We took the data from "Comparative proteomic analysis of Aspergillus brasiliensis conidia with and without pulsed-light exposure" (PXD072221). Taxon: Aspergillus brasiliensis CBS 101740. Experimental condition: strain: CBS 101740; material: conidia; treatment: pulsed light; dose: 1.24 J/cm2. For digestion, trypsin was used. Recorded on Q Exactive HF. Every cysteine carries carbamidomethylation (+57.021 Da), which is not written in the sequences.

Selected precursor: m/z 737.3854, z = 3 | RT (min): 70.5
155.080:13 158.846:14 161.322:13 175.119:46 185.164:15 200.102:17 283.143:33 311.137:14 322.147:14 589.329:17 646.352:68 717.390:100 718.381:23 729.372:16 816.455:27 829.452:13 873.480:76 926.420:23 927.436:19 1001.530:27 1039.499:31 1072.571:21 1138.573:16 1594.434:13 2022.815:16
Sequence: YFSEKDGVLVAQGVAGSVLDR - secure
Modifications: none; Chemical formula: C98H156N26O32; Calculated monoisotopic mass: 2209.1379 Da; Error: -1.6 ppm; Explained intensity: 75%; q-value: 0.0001; From protein: Inosine-5'-monophosphate dehydrogenase (ASPBRDRAFT_42584, A0A1L9UMC6); Position in protein: 371-391; Order not shown by the fragments: Y1-F2, S3-V8, S17-D20
Fragment annotation:
- y(1), 175.119
- y(5), 589.329
- y(6), 646.352
- y(7), 717.390
- y(8), 816.455
- y(9), 873.480
- y(10), 1001.530
- y(11), 1072.571
- b(2), 311.137
- b(8), 926.420
- b(9), 1039.499
- b(10), 1138.573
- a(2), 283.143
- int(AQ), 200.102